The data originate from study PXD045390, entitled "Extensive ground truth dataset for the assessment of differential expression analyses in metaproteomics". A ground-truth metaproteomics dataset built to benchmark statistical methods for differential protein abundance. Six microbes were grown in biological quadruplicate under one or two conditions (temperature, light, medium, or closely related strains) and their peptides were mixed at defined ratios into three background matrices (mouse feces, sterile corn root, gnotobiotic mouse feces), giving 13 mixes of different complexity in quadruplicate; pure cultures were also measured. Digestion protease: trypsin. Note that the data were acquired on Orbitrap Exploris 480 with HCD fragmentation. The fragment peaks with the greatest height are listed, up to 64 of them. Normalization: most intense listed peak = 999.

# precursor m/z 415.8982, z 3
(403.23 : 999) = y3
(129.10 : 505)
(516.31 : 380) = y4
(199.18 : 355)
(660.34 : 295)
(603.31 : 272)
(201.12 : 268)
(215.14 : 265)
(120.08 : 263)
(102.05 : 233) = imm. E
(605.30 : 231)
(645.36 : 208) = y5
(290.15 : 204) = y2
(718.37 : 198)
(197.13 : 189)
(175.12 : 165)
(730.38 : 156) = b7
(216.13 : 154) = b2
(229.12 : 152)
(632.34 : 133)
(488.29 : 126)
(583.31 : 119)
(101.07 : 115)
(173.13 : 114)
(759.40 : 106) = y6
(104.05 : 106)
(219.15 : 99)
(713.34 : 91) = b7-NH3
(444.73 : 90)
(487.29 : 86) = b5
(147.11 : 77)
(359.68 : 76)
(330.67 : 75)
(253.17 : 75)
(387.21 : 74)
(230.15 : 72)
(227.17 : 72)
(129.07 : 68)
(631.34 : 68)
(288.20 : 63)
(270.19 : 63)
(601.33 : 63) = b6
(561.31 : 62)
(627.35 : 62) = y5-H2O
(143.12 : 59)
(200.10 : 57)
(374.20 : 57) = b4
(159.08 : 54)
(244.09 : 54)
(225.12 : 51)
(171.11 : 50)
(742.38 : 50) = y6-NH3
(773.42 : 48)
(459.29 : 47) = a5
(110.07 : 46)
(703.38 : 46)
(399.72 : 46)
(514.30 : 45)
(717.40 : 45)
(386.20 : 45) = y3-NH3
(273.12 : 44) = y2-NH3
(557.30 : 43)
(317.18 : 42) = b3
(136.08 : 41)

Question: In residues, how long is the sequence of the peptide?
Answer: 11 amino acid residues.

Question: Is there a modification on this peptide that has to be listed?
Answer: No.

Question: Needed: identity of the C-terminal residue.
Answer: Aspartate, i.e. D.

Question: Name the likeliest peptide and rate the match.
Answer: SKTGINELLRD, secure

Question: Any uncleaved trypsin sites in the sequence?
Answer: 2 (after K2 and R10).